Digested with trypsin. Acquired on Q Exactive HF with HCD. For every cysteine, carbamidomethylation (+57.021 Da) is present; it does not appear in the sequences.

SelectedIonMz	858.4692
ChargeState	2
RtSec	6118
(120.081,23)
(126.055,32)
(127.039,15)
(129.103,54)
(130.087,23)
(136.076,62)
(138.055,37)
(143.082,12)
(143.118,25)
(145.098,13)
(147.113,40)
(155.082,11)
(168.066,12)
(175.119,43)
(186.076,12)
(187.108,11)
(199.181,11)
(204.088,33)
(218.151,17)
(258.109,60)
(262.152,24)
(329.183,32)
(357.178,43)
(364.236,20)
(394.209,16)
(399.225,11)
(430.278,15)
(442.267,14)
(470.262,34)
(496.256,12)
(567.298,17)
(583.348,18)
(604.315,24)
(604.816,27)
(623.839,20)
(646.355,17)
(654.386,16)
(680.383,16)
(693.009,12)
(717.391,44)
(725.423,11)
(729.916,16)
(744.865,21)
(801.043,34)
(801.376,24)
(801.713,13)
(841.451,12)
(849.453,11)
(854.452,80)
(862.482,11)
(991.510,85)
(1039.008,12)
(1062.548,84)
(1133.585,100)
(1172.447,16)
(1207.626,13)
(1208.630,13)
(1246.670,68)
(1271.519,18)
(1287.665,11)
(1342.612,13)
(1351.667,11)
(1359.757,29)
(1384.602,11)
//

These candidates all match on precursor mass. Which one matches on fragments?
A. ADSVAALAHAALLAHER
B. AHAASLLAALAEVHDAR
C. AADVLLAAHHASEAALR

C
b and y ions with a match: 1 for A, 1 for B and 23 for C.

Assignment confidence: secure
Explained peaks: b2 = 143.082; y1 = 175.119; b3 = 258.109; a4 = 329.183; b4 = 357.178; ADVL internal = 399.225; y4 = 430.278; a5 = 442.267; b5 = 470.262; y9^2 = 496.256; y11^2 = 567.298; b6 = 583.348; y12^2 = 623.839; y6 = 646.355; b7 = 654.386; y13^2 = 680.383; y7 = 717.391; b8 = 725.423; y14^2 = 729.916; prec-H2O^2 = 849.453; y8 = 854.452; b9 = 862.482; y9 = 991.510; y10 = 1062.548; y11 = 1133.585; y12 = 1246.670; y13 = 1359.757